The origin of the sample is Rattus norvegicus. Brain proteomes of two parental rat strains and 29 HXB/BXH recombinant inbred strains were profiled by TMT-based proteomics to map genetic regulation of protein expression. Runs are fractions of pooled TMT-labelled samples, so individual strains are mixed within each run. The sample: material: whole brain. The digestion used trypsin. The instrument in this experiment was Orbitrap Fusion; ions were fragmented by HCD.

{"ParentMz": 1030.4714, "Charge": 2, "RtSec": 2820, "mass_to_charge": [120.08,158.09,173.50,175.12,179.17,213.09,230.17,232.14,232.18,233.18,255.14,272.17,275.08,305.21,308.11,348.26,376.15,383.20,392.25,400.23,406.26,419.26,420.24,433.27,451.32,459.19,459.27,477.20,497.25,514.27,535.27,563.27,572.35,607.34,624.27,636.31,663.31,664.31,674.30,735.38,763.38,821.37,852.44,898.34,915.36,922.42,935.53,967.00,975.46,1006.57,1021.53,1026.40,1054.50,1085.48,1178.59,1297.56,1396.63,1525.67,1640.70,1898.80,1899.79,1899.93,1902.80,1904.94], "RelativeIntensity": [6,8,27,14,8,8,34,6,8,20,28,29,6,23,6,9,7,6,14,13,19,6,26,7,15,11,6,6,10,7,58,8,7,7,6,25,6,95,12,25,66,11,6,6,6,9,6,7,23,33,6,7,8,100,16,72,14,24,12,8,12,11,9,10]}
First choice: (+304.21)-DDEVPDYTFC(+57.02)NQPR
Match probability: 0.99
Alternative assignments: none
Chemical formula: C82[13C]7H131N21[15N]2O31S; Monoisotopic mass: 2058.9278 Da; Error: +0.2 ppm; Explained intensity: 68%; Backbone bonds with an ion: 12 of 13; Measured neutral mass: 2058.928 Da
What each peak is: 120.08 imm. F; 158.09 y1-17; 175.12 y1; 213.09 int PD; 255.14 y2-17; 272.17 y2; 275.08 int C(+57.02)N; 305.21 intact tag; 308.11 int FC(+57.02); 376.15 int PDY; 383.20 y3-17; 392.25 a1; 400.23 y3; 420.24 b1; 477.20 int PDYT; 497.25 y4-17; 514.27 y4; 535.27 b2; 624.27 int PDYTF; 636.31 a3; 664.31 b3; 674.30 y5; 735.38 a4; 763.38 b4; 821.37 y6; 922.42 y7; 975.46 b6; 1085.48 y8; 1297.56 y10; 1396.63 y11; 1525.67 y12; 1640.70 y13